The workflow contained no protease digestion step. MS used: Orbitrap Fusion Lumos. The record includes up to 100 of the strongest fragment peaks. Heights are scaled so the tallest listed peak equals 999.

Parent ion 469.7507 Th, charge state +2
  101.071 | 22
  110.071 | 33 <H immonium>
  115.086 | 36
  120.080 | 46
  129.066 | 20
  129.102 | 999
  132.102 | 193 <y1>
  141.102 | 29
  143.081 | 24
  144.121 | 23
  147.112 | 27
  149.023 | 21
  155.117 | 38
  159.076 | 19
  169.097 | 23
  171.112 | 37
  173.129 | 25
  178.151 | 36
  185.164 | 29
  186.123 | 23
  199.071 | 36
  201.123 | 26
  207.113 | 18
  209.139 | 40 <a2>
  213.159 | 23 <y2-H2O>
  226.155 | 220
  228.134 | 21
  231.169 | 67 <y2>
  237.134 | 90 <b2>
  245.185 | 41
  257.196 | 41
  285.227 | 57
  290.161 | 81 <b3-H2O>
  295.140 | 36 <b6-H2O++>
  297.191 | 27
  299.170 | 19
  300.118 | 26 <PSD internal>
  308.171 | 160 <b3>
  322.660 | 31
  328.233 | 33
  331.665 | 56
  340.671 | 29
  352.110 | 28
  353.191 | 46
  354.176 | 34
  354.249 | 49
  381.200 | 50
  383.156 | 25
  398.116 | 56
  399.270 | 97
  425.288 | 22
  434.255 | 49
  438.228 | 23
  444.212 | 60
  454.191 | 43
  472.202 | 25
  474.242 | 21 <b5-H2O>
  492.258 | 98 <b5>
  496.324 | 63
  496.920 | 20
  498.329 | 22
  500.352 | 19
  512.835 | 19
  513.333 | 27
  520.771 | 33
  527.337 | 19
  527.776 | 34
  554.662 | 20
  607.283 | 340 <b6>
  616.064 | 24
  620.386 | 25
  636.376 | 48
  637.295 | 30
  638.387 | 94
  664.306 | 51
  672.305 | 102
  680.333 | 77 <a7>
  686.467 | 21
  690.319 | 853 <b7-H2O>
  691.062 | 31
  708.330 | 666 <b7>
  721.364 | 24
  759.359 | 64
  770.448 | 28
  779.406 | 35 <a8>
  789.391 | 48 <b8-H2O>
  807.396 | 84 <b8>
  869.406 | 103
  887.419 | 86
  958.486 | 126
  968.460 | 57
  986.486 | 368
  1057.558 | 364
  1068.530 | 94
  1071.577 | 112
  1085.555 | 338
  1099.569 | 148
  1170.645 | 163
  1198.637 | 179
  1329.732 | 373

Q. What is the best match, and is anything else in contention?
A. HVAPSDTVL [99%]

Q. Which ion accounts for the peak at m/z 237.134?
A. The peak at m/z 237.134 belongs to b2, i.e. the first 2 residues (HV), charge 1+.

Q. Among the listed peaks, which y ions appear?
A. y1 and y2.